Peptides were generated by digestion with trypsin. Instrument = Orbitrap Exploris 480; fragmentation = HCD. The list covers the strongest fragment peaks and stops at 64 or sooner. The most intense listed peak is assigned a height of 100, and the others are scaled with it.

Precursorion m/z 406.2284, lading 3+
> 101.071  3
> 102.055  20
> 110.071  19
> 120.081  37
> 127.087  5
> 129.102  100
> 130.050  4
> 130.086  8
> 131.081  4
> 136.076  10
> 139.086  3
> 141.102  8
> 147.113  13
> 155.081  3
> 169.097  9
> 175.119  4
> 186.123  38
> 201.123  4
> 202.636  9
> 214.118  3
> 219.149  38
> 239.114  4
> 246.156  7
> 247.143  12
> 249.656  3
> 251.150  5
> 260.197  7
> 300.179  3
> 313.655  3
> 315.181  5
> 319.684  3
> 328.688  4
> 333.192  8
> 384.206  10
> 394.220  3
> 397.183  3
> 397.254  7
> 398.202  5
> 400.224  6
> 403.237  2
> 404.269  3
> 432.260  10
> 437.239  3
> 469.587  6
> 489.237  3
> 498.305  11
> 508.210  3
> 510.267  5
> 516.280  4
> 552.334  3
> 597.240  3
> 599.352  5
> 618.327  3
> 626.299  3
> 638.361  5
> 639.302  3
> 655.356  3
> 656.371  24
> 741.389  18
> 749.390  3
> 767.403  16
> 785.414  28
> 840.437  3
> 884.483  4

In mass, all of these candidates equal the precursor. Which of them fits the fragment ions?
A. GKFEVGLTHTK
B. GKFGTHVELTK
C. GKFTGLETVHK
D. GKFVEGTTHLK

It is D, GKFVEGTTHLK.

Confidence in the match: 99%
Matched peaks:
- 147.113: y1
- 260.197: y2
- 397.254: y3
- 498.305: y4
- 249.656: y4++
- 599.352: y5
- 300.179: y5++
- 656.371: y6
- 328.688: y6++
- 785.414: y7
- 884.483: y8
- 516.280: y9++
- 186.123: b2
- 333.192: b3
- 432.260: b4
- 618.327: b6
- 129.102: y1-H2O
- 130.086: y1-NH3
- 638.361: y6-H2O
- 319.684: y6-H2O++
- 767.403: y7-H2O
- 384.206: y7-H2O++
- 169.097: b2-NH3
- 315.181: b3-H2O
- 400.224: precursor-H2O+++
- 219.149: internal FV-CO
- 239.114: internal TH
- 247.143: internal FV
- 251.150: internal HL
- 397.183: internal GTTH
- 102.055: imm. E
- 110.071: imm. H
- 120.081: imm. F